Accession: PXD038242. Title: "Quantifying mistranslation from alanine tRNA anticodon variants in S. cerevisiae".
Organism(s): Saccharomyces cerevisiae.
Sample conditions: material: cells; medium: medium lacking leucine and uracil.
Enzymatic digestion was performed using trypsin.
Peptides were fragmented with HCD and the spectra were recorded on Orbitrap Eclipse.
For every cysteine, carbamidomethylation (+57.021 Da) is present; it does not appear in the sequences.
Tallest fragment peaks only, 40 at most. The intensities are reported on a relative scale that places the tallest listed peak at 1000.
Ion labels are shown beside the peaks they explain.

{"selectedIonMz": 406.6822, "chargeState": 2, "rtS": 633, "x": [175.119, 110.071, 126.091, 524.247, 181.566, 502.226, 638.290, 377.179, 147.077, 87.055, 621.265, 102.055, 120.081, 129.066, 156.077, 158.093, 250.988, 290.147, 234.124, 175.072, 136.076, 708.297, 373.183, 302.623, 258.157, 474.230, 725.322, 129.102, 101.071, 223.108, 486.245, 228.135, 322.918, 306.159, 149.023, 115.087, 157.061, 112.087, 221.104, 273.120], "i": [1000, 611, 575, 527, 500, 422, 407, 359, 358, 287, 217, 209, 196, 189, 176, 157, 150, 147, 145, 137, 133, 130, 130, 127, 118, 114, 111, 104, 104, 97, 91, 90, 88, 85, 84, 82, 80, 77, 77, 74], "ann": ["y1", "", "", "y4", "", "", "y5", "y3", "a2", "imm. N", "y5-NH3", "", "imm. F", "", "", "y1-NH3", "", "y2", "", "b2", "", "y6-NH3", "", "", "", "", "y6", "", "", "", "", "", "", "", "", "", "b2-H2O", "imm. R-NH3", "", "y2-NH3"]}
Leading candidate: SSNFSDR
Confidence: near certain
Modified residues: none; Formula: C32H49N11O14; Cleavages seen: 6 of 6; Source protein: Transaminated amino acid decarboxylase (ARO10, Q06408); Position in protein: 135-141; Neutral mass: 811.350 Da